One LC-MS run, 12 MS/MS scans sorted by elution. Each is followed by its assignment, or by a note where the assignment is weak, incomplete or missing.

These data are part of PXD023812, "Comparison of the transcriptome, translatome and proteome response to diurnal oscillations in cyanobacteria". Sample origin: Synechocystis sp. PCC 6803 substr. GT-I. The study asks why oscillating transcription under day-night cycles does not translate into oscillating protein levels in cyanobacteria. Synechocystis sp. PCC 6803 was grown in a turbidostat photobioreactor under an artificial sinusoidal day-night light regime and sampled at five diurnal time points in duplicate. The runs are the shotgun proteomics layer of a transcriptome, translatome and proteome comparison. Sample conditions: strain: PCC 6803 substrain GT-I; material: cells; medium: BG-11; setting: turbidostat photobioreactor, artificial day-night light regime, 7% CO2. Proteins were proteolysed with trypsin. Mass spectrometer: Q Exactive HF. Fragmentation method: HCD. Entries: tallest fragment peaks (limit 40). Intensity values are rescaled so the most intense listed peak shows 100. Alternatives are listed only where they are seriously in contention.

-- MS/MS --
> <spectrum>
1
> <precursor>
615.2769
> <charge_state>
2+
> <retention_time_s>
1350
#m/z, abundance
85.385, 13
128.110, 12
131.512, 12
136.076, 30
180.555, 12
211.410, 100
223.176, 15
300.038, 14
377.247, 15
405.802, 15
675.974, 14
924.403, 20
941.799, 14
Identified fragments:
ion	m/z
b9	924.40
imm(Y)	136.08
Match: AAYAESTETMR (tentative, 60%)

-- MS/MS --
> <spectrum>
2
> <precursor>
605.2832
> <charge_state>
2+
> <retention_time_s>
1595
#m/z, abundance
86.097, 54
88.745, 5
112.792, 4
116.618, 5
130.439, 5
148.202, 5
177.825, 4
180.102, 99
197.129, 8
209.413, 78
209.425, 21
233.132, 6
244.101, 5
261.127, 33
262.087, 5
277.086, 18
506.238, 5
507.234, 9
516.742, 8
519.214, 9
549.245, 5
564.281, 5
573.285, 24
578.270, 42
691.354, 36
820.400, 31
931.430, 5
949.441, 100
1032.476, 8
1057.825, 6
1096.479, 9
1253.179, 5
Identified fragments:
ion	m/z
y4	507.23
y5	578.27
y6	691.35
y7	820.40
y8	949.44
y9	1096.48
b2	261.13
b4	519.21
y8-H2O	931.43
y9-CH4SO	1032.48
b2-CH4SO	197.13
a2	233.13
prec-CH4SO++	573.29
C(+57.02)T internal	262.09
M(+15.99)E internal	277.09
imm(L/I)	86.10
Match: IM(+15.99)EELAC(+57.02)TAR (confident, 99%)

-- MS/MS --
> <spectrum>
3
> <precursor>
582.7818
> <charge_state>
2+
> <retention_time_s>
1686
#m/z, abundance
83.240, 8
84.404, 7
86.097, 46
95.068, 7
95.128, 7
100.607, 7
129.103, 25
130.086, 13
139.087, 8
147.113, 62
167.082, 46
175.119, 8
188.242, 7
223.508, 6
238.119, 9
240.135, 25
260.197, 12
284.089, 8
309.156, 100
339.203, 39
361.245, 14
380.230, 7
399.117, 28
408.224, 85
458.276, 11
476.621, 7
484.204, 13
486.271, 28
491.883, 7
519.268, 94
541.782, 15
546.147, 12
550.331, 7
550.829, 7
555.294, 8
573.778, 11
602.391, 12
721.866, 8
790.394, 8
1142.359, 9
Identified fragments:
ion	m/z
y1	147.11
y2	260.20
y3	361.25
y5	602.39
y1-H2O	129.10
y1-NH3	130.09
b3-NH3	284.09
b4-NH3	399.12
b5-NH3	546.15
prec-H2O++	573.78
imm(L/I)	86.10
Match: QGDDM(+15.99)LQTLK (fairly confident, 90%)

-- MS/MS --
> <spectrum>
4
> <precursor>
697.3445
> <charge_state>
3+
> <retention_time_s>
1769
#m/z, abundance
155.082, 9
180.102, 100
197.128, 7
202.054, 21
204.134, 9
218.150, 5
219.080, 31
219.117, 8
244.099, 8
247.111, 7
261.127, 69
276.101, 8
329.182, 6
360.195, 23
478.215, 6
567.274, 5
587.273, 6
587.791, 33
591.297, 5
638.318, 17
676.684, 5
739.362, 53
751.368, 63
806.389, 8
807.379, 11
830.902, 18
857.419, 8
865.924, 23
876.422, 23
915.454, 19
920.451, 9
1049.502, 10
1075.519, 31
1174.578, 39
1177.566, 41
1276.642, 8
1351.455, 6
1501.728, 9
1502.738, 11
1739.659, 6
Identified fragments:
ion	m/z
y2	204.13
y7	739.36
y8	876.42
y10	1075.52
y11	1174.58
y11++	587.79
y12++	638.32
y14	1501.73
y14++	751.37
y17++	865.92
y18++	915.45
b2	261.13
b3	360.20
b2-CH4SO	197.13
M(+15.99)V-CO internal	219.12
M(+15.99)V internal	247.11
VAGT internal	329.18
y14 13C	1502.74
Match: IM(+15.99)VAGTPETVAQHPSSYTGK (fairly confident, 90%)

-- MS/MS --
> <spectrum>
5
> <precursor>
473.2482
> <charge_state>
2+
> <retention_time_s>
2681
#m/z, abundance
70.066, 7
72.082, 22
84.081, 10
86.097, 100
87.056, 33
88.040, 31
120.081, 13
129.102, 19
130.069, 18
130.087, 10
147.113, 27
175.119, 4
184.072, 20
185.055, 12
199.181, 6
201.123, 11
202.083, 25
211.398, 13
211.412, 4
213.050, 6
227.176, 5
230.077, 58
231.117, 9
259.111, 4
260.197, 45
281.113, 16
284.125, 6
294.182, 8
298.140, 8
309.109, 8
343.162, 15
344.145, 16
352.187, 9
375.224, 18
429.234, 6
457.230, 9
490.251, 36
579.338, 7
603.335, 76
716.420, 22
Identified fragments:
ion	m/z
y1	147.11
y2	260.20
y3	375.22
y4	490.25
y5	603.34
y6	716.42
b2	230.08
b3	343.16
y1-H2O	129.10
y1-NH3	130.09
b2-NH3	213.05
a1	87.06
a2	202.08
IL-CO internal	199.18
IL internal	227.18
LDD internal	344.15
DILD internal	457.23
imm(K-NH3)	84.08
imm(L/I)	86.10
imm(D)	88.04
Match: NDILDDLK (confident, 99%)

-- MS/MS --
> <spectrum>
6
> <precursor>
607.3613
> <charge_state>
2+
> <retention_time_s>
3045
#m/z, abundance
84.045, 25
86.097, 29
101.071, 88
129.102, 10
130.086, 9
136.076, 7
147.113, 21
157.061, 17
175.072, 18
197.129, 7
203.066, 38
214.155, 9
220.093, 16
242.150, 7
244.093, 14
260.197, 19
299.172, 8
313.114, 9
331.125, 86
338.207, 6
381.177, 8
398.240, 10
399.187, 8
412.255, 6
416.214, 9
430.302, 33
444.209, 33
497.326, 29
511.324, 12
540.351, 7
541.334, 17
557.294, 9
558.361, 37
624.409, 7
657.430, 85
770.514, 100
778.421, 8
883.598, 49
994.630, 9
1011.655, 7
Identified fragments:
ion	m/z
y1	147.11
y2	260.20
y4	430.30
y5	558.36
y6	657.43
y7	770.51
y8	883.60
y9	1011.66
b2	203.07
b3	331.13
b4	444.21
b5	557.29
y1-H2O	129.10
y1-NH3	130.09
y5-NH3	541.33
y9-NH3	994.63
b3-H2O	313.11
a2	175.07
a4	416.21
QL-CO internal	214.16
QL internal	242.15
DQ internal	244.09
QGL internal	299.17
LVQG internal	398.24
QGLL internal	412.26
imm(Q-NH3)	84.05
imm(L/I)	86.10
imm(Q)	101.07
Match: SDQLLVQGLLK (confident, 99%)

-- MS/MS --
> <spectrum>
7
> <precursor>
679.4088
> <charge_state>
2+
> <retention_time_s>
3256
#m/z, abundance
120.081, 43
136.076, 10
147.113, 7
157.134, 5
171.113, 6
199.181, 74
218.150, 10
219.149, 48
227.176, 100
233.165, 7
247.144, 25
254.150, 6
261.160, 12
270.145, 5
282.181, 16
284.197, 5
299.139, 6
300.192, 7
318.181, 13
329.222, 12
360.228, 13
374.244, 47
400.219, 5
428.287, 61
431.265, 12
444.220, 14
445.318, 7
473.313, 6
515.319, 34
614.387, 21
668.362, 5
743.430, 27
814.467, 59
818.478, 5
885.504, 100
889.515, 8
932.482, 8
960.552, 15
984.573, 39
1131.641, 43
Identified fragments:
ion	m/z
y1	147.11
y2	218.15
y4	428.29
y5	515.32
y6	614.39
y7	743.43
y8	814.47
y9	885.50
y10	984.57
y11	1131.64
b2	227.18
b3	374.24
b4	473.31
a2	199.18
a4	445.32
VA internal	171.11
FV-CO internal	219.15
LF-CO internal	233.17
FV internal	247.14
LF internal	261.16
PLA internal	282.18
FVA internal	318.18
LFV internal	360.23
LFVA internal	431.27
imm(F)	120.08
Match: ILFVAAEVSPLAK (confident, 99%)
Apparently also in the isolation window: VSLVAAFSPQLVK, 2+, precursor 679.91. Ions: b3 300.19, y7 818.48, y8 889.52, y9 960.55

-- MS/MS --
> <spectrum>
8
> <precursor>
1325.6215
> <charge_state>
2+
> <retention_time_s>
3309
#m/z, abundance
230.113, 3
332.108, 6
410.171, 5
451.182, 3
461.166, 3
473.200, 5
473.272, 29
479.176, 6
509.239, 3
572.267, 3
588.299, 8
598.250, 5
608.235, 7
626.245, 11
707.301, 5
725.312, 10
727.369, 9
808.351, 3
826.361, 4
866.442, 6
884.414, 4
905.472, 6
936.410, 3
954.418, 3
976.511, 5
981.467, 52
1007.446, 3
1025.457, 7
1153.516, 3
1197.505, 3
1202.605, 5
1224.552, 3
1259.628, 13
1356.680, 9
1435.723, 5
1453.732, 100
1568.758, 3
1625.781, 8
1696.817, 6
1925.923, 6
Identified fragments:
ion	m/z
y4	473.27
y5	588.30
y8	905.47
y9	976.51
y11	1202.61
y12	1259.63
y13	1356.68
y14	1453.73
y14++	727.37
y15	1568.76
y16	1625.78
y17	1696.82
y19	1925.92
b3	332.11
b4	479.18
b5	626.25
b6	725.31
b7	826.36
b8	954.42
b9	1025.46
b11	1197.51
y14-H2O	1435.72
b4-H2O	461.17
b5-H2O	608.24
b6-H2O	707.30
b7-H2O	808.35
b8-H2O	936.41
b9-H2O	1007.45
a4	451.18
a5	598.25
TQ internal	230.11
DFF internal	410.17
DFFV internal	509.24
Match: SEDFFVTQAGDPPGPEAGFIDPQTK (confident, 99%)

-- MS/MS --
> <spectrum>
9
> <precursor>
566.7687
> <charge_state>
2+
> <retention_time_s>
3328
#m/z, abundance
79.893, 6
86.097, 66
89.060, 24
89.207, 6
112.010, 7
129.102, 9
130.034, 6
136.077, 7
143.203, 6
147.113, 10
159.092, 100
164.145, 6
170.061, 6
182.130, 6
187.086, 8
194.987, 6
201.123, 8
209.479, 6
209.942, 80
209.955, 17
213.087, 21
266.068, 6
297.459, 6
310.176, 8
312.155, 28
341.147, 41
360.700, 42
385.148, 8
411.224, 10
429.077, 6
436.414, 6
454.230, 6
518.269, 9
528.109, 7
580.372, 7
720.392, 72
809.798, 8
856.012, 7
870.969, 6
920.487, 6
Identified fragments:
ion	m/z
y1	147.11
y2	310.18
y6	720.39
y6++	360.70
y1-H2O	129.10
a3	385.15
PDV internal	312.16
PDVV internal	411.22
imm(Y)	136.08
imm(W)	159.09
Match: (-17.03)-QDWPDVVYK (fairly confident, 90%)

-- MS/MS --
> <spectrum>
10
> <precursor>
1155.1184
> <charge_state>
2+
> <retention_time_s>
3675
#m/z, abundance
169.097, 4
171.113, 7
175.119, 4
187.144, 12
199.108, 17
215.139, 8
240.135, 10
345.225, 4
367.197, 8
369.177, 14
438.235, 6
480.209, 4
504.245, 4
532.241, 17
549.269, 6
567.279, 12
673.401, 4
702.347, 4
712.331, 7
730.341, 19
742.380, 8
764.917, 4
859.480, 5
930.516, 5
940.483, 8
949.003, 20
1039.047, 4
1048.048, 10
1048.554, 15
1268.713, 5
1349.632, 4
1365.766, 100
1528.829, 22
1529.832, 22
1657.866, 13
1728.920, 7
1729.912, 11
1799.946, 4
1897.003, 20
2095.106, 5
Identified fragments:
ion	m/z
y1	175.12
y3	345.23
y6	673.40
y7	859.48
y8	930.52
y11	1268.71
y12	1365.77
y13	1528.83
y13++	764.92
y14	1657.87
y15	1728.92
y16	1799.95
y17	1897.00
y17++	949.00
y19	2095.11
y19++	1048.05
b2	215.14
y17-NH3++	940.48
y19-H2O++	1039.05
a2	187.14
PA internal	169.10
LG internal	171.11
PT internal	199.11
PAA internal	240.14
PTPA internal	367.20
PAAE internal	369.18
PTPAA internal	438.24
PAAEY internal	532.24
PTPAAE internal	567.28
y19++ 13C	1048.55
y13 13C	1529.83
y15 13C	1729.91
Match: TIPTPAAEYPIPQAWTNLGIR (confident, 99%)

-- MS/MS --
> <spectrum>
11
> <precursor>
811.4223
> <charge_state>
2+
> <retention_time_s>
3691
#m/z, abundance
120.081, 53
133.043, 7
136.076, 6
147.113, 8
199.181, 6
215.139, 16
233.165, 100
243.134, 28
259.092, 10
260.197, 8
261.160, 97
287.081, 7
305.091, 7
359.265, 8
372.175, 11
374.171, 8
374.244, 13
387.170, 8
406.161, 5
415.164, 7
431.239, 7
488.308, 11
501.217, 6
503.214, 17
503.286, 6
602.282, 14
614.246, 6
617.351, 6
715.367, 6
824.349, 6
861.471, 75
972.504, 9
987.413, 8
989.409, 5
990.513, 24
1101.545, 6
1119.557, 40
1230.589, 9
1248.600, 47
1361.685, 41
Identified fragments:
ion	m/z
y1	147.11
y2	260.20
y3	359.27
y4	488.31
y5	617.35
y7	861.47
y7++	431.24
y8	990.51
y9	1119.56
y10	1248.60
y11	1361.69
b2	261.16
b3	374.24
b4	503.29
y8-H2O	972.50
y9-H2O	1101.55
y10-H2O	1230.59
a2	233.17
LE-CO internal	215.14
LE internal	243.13
EE internal	259.09
LEE internal	372.18
EPF internal	374.17
FEE internal	406.16
LEEE internal	501.22
EEPF internal	503.21
PFEEV internal	602.28
PFEEVL internal	715.37
imm(F)	120.08
Match: FLLEEEPFEEVLK (confident, 99%)

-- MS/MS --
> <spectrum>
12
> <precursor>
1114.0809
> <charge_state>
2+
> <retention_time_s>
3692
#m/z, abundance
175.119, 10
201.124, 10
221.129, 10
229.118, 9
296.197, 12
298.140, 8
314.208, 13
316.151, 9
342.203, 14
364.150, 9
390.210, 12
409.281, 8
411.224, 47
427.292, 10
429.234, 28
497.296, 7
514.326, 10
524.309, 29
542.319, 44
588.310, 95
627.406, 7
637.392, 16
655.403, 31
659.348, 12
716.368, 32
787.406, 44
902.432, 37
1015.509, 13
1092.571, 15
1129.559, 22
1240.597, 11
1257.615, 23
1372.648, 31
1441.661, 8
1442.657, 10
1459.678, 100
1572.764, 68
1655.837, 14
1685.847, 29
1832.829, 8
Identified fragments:
ion	m/z
y1	175.12
y3	390.21
y5	588.31
y6	659.35
y7	716.37
y8	787.41
y9	902.43
y10	1015.51
y11	1129.56
y12	1257.62
y13	1372.65
y14	1459.68
y15	1572.76
y16	1685.85
b2	229.12
b3	342.20
b4	429.23
b5	542.32
b6	655.40
y12-NH3	1240.60
y14-H2O	1441.66
y14-NH3	1442.66
b4-H2O	411.22
b5-H2O	524.31
b6-H2O	637.39
a2	201.12
a3	314.21
a5	514.33
a6	627.41
DLS-H2O internal	298.14
DLS internal	316.15
LSLL internal	427.29
Match: IDLSLLLSDQNLDAGAPTSQR (confident, 99%)